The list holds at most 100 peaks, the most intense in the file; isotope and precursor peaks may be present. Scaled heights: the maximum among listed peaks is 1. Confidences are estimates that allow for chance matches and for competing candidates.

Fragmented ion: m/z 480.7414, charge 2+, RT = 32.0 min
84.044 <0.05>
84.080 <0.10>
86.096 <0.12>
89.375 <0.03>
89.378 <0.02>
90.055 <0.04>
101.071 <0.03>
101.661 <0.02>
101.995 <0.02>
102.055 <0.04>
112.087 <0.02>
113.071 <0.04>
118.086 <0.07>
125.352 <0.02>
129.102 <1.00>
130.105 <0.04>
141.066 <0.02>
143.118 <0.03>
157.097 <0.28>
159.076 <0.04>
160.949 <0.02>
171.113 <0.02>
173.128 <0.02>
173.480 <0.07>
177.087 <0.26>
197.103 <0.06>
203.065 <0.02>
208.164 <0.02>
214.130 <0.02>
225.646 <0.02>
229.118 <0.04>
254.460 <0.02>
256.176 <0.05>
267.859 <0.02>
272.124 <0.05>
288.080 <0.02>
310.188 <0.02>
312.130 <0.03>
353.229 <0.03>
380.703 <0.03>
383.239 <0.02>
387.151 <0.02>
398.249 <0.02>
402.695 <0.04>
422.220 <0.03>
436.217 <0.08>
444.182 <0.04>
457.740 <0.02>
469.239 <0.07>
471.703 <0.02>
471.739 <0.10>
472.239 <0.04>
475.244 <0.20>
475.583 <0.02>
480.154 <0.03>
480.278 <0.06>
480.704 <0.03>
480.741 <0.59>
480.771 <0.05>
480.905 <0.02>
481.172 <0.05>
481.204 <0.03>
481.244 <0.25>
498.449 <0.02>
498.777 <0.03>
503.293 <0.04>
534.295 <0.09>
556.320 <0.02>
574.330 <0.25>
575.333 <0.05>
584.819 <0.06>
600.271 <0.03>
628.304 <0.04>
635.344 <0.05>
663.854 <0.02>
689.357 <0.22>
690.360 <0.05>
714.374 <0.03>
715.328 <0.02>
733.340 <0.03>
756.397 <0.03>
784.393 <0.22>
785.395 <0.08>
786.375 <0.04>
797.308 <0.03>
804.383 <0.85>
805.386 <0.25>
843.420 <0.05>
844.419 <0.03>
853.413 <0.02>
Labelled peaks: {"86.10": "imm L/I", "90.06": "y1", "112.09": "imm R-17", "129.10": "a2", "130.11": "a2+i", "157.10": "b2", "159.08": "y2-18", "177.09": "y2", "214.13": "int GR", "272.12": "b3", "288.08": "int DDG", "387.15": "b4", "398.25": "int GRLA", "402.70": "y8^2", "436.22": "b9^2", "444.18": "int DDGR", "471.74": "precursor-18^2", "472.24": "precursor-18^2+i", "480.74": "precursor^2", "556.32": "y6-18", "574.33": "y6", "575.33": "y6+i", "600.27": "b6", "689.36": "y7", "690.36": "y7+i", "756.40": "a8", "784.39": "b8", "785.40": "b8+i", "786.38": "y8-18", "804.38": "y8", "805.39": "y8+i", "853.41": "b9-18"}
Likeliest peptide: GVDDGRLASA
ID confidence: 99%
Alternative assignments: none
Modified residues: none | Elemental formula: C38H65N13O16 | Calculated mass: 959.4672 Da | Matched intensity: 67% | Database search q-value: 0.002 | From protein: Protein numb homolog (NUMB, P49757) | Residues: 591-600 | Taxon: Homo sapiens | Neutral mass: 959.468 Da

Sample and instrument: Biological source: Homo sapiens. Conditions of this sample: run type: fraction series; strain: SK-N-MC expressing HLA-A*02:01; material: cells; health: Ewing sarcoma; treatment: interferon gamma; dose: 100 IU/mL; time: 24 h; extract: HLA class I peptides (bb7.2 immunoprecipitation); fraction: 10. These are peptides measured without any protease digest. Spectra were acquired by HCD fragmentation; the instrument was Orbitrap Fusion.